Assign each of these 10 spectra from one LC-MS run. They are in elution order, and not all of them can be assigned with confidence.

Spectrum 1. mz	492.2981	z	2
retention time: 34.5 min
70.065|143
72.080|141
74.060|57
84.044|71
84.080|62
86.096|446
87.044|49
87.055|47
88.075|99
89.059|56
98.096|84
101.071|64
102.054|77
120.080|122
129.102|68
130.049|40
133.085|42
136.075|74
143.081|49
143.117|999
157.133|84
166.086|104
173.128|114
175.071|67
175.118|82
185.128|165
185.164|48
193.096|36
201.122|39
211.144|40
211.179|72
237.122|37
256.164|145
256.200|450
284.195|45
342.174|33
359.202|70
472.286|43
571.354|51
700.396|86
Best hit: [Carbamidomethyl]-LLEVIPSR, moderate
Identified fragments: 175.118 = y1 +R, 359.202 = y3 +PS, 472.286 = y4 +I, 571.354 = y5 +V, 700.396 = y6 +E, 284.195 = b2 +[Carbamidomethyl]-LL, 342.174 = y3-NH3, 143.117 = a1, 256.200 = a2, 211.144 = internal IP, 70.065 = immonium P, 72.080 = immonium V, 84.044 = immonium E-H2O, 86.096 = immonium L/I, 102.054 = immonium E

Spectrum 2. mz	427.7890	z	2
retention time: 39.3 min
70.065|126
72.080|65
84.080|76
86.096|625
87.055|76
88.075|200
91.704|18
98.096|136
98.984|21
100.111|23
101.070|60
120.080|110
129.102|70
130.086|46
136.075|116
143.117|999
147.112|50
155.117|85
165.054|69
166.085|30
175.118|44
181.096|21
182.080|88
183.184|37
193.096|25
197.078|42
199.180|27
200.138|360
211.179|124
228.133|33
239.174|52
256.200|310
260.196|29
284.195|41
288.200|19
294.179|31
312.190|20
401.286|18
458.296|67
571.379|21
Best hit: [Carbamidomethyl]-LIIPTLK, very low; or [Carbamidomethyl]-LLLPTLK, very low
I/L variants: identical fragment masses.
Identified fragments for the first candidate: 147.112 = y1 +K, 260.196 = y2 +L, 458.296 = y4 +PT, 571.379 = y5 +I, 284.195 = b2 +[Carbamidomethyl]-LI, 129.102 = y1-H2O, 130.086 = y1-NH3, 143.117 = a1, 256.200 = a2, 294.179 = internal IPT-H2O, 312.190 = internal IPT, 70.065 = immonium P, 84.080 = immonium K-NH3, 86.096 = immonium L/I

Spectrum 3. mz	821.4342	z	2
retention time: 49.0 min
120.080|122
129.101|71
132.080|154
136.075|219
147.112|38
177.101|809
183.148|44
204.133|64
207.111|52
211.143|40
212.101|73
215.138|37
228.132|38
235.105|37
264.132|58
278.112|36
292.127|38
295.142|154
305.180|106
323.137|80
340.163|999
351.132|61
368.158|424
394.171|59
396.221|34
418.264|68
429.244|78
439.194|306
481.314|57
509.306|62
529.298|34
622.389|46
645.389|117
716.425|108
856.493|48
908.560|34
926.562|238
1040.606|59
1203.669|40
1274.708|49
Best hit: [Carbamidomethyl]-FYAYNPLAGGLLTGK, moderate
Identified fragments: 147.112 = y1 +K, 204.133 = y2 +G, 305.180 = y3 +T, 418.264 = y4 +L, 645.389 = y7 +GGL, 716.425 = y8 +A, 926.562 = y10 +PL, 1040.606 = y11 +N, 1203.669 = y12 +Y, 1274.708 = y13 +A, 368.158 = b2 +[Carbamidomethyl]-FY, 439.194 = b3 +A, 129.101 = y1-H2O, 177.101 = a1, 340.163 = a2, 183.148 = internal PL-CO, 207.111 = internal YA-CO, 211.143 = internal PL, 212.101 = internal NP, 215.138 = internal LT, 228.132 = internal GGL, 235.105 = internal YA, 278.112 = internal YN, 396.221 = internal NPLA, 509.306 = internal PLAGGL, 120.080 = immonium F, 136.075 = immonium Y

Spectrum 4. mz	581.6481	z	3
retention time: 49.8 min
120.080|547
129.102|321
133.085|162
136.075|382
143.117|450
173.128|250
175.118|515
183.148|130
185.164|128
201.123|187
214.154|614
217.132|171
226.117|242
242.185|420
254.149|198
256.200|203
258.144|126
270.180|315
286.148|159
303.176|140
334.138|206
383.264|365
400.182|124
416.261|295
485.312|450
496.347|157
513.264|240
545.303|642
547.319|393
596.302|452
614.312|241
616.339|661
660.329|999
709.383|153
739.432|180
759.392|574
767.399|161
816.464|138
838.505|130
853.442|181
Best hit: [Carbamidomethyl]-SPTGLTLGSLVDEIQR, moderate
Identified fragments: 175.118 = y1 +R, 303.176 = y2 +Q, 416.261 = y3 +I, 545.303 = y4 +E, 660.329 = y5 +D, 759.392 = y6 +V, 400.182 = b4, 513.264 = b5 +L, 614.312 = b6 +T, 286.148 = y2-NH3, 596.302 = b6-H2O, 709.383 = b7-H2O, 853.442 = b9-H2O, 258.144 = internal LGS

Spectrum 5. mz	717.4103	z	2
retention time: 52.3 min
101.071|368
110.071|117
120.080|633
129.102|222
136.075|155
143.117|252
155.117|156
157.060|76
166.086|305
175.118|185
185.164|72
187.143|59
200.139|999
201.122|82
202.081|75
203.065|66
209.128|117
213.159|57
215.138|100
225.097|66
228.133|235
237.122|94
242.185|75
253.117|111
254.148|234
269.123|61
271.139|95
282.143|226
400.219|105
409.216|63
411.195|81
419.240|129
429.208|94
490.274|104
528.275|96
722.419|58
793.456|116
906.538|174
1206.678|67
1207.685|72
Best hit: [Carbamidomethyl]-AVSNVIASLIYAR, moderate
Identified fragments: 175.118 = y1 +R, 409.216 = y3 +YA, 722.419 = y6 +SLI, 793.456 = y7 +A, 906.538 = y8 +I, 1206.678 = y11 +SNV, 228.133 = b2 +[Carbamidomethyl]-AV, 429.208 = b4 +SN, 528.275 = b5 +V, 411.195 = b4-H2O, 101.071 = a1, 200.139 = a2, 185.164 = internal VI-CO, 201.122 = internal SL, 202.081 = internal SN, 213.159 = internal VI, 400.219 = internal VSNV, 136.075 = immonium Y, 1207.685 = y11 iso1

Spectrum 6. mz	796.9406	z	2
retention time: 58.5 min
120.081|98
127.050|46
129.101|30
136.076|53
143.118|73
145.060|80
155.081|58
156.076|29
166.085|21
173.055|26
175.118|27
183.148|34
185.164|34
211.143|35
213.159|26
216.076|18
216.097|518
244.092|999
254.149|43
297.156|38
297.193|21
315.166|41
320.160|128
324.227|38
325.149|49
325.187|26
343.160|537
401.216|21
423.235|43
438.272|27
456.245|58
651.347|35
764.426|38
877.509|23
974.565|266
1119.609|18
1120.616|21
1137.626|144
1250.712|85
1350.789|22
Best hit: [Carbamidomethyl]-DAVIYPILVEFTR, high
Modified residues: carbamidomethylation on the N-terminus; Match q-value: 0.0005; Stretches of unproven order: V9-E10, F11-T12
Identified fragments: 175.118 = y1 +R, 423.235 = y3 +FT, 651.347 = y5 +VE, 764.426 = y6 +L, 877.509 = y7 +I, 974.565 = y8 +P, 1137.626 = y9 +Y, 1250.712 = y10 +I, 173.055 = b1 +[Carbamidomethyl]-D, 244.092 = b2 +A, 343.160 = b3 +V, 456.245 = b4 +I, 1119.609 = y9-H2O, 325.149 = b3-H2O, 145.060 = a1, 216.097 = a2, 315.166 = a3, 183.148 = internal PI-CO, 185.164 = internal VI-CO, 211.143 = internal PI, 213.159 = internal VI, 324.227 = internal PIL, 120.081 = immonium F, 136.076 = immonium Y, 1120.616 = y9-H2O iso1

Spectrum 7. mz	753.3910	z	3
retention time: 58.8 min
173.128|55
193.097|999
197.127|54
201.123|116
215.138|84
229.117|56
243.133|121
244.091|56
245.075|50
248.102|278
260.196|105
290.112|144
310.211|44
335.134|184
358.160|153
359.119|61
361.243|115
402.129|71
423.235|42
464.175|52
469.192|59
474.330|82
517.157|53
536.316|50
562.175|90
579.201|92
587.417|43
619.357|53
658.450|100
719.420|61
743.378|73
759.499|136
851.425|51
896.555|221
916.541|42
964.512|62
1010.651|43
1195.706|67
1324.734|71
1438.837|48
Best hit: [Carbamidomethyl]-YNEDLELEDAIHTAILTLK, moderate
Identified fragments: 260.196 = y2 +LK, 361.243 = y3 +T, 474.330 = y4 +L, 587.417 = y5 +I, 658.450 = y6 +A, 759.499 = y7 +T, 896.555 = y8 +H, 1195.706 = y11 +DAI, 1324.734 = y12 +E, 719.420 = y13^2+ +L, 335.134 = b2 +[Carbamidomethyl]-YN, 464.175 = b3 +E, 579.201 = b4 +D, 562.175 = b4-NH3, 193.097 = a1, 197.127 = internal LT-H2O, 201.123 = internal DL-CO, 215.138 = internal LT, 229.117 = internal DL, 243.133 = internal LE, 244.091 = internal NE, 245.075 = internal ED, 358.160 = internal EDL, 359.119 = internal NED, 423.235 = internal AIHT

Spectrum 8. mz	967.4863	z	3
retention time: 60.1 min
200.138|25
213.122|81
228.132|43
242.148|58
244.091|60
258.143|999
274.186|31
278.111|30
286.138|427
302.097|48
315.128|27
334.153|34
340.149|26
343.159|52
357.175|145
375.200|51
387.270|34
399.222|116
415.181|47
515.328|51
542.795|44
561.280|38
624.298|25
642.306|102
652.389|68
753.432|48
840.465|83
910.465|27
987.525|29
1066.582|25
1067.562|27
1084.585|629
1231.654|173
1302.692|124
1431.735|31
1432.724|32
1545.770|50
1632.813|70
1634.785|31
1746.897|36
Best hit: [Carbamidomethyl]-DILQDVLDADLSNEAFPFSTHQLVR, moderate
Identified fragments: 274.186 = y2 +VR, 387.270 = y3 +L, 515.328 = y4 +Q, 652.389 = y5 +H, 753.432 = y6 +T, 840.465 = y7 +S, 987.525 = y8 +F, 1084.585 = y9 +P, 542.795 = y9^2+, 1231.654 = y10 +F, 1302.692 = y11 +A, 1431.735 = y12 +E, 1545.770 = y13 +N, 1632.813 = y14 +S, 286.138 = b2 +[Carbamidomethyl]-DI, 399.222 = b3 +L, 642.306 = b5 +QD, 1066.582 = y9-H2O, 1067.562 = y9-NH3, 624.298 = b5-H2O, 258.143 = a2, 242.148 = internal LQ, 244.091 = internal QD, 302.097 = internal DAD, 315.128 = internal NEA, 343.159 = internal QDV, 357.175 = internal LQD, 415.181 = internal LDAD

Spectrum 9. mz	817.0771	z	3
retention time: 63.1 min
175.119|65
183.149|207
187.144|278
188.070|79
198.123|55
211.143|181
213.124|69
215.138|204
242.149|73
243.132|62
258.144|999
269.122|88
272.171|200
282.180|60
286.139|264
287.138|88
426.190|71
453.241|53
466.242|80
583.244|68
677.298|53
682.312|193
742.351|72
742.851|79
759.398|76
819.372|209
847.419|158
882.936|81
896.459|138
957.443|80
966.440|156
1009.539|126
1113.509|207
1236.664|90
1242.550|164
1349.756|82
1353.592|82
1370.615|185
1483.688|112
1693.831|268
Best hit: [Carbamidomethyl]-DLGTQLAPIIQEFFHSEQYR, moderate
Identified fragments: 175.119 = y1 +R, 466.242 = y3 +QY, 682.312 = y5 +SE, 819.372 = y6 +H, 966.440 = y7 +F, 1113.509 = y8 +F, 1242.550 = y9 +E, 1370.615 = y10 +Q, 1483.688 = y11 +I, 742.351 = y11^2+, 1693.831 = y13 +PI, 847.419 = y13^2+, 882.936 = y14^2+ +A, 286.139 = b2 +[Carbamidomethyl]-DL, 1353.592 = y10-NH3, 677.298 = y10-NH3^2+, 258.144 = a2, 183.149 = internal PI-CO, 211.143 = internal PI, 242.149 = internal QL, 282.180 = internal LAP, 742.851 = y11^2+ iso1

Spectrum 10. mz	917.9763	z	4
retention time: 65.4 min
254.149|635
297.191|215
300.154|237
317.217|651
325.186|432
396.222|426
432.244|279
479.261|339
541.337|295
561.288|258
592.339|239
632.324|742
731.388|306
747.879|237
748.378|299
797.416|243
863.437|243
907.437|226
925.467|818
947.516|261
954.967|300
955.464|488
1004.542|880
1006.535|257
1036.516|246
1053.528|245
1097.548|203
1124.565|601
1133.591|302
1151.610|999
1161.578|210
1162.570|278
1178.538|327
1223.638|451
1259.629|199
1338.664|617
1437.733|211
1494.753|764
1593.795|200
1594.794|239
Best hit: KLDALTTGFGFPVGAATLADEVGVDVAQH[Carbamidomethyl]VAEDLGK, high
Modified residues: carbamidomethylation on H29; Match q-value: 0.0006; Stretches of unproven order: K1-L5, T6-F9, P12-V13, G14-A15, A16-L18, A19-E21, L34-K36
Identified fragments: 317.217 = y3 +LGK, 432.244 = y4 +D, 561.288 = y5 +E, 632.324 = y6 +A, 731.388 = y7 +V, 925.467 = y8 +H[Carbamidomethyl], 1053.528 = y9 +Q, 1124.565 = y10 +A, 1223.638 = y11 +V, 1338.664 = y12 +D, 1437.733 = y13 +V, 1494.753 = y14 +G, 747.879 = y14^2+, 797.416 = y15^2+ +V, 954.967 = y18^2+ +ADE, 1097.548 = y21^2+ +ATL, 1161.578 = y23^2+ +GA, 1259.629 = y25^2+ +PV, 541.337 = b5, 947.516 = b9, 1004.542 = b10 +G, 1151.610 = b11 +F, 1036.516 = y9-NH3, 1133.591 = b11-H2O, 254.149 = internal PVG, 300.154 = internal LDA, 325.186 = internal PVGA, 396.222 = internal PVGAA, 748.378 = y14^2+ iso1, 955.464 = y18^2+ iso1

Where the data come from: Sample conditions: genotype: wild type. Protease for the digest: trypsin. Ion dissociation was performed by HCD.